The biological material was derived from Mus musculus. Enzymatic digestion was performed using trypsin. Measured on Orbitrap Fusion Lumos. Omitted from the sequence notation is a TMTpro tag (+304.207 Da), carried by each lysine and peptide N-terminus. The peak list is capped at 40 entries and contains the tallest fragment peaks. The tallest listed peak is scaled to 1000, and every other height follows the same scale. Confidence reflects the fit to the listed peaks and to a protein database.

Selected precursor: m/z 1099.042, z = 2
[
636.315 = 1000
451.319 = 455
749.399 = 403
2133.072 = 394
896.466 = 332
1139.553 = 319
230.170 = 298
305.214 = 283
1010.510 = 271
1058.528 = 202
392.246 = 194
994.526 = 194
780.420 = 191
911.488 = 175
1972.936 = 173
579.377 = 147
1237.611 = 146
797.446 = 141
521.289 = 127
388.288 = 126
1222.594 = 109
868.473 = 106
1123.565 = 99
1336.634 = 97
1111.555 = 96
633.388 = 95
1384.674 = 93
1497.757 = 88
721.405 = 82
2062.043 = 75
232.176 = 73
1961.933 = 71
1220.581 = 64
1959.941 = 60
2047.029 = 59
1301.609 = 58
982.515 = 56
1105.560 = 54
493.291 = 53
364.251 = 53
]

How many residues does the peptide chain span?
It contains 12 residues.

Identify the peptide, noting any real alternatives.
#1 SEDLFNEM[Oxidation]NW[Dioxidation]QK: fairly high, 90%

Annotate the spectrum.
tag ion (305.214); a1 (364.251); b1 (392.246); y1 (451.319); a2 (493.291); b2 (521.289); y2 (579.377); b3 (636.315); a4 (721.405); b4 (749.399); y3-NH3 (780.420); y3 (797.446); a5 (868.473); b5 (896.466); y4 (911.488); a6 (982.515); y5-CH4SO (994.526); b6 (1010.510); y5 (1058.528); a7 (1111.555); y6-CH4SO (1123.565); b7 (1139.553); b8-CH4SO (1222.594); y7-CH4SO (1237.611); y7 (1301.609); b9-CH4SO (1336.634); y8-CH4SO (1384.674); y9-CH4SO (1497.757)

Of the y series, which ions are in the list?
y1, y2, y3, y4, y5 and y7.

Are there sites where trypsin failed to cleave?
No.

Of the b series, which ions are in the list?
b1, b2, b3, b4, b5, b6 and b7.

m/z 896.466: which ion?
m/z 896.466, ion b5, the first 5 residues (SEDLF), charge 1+.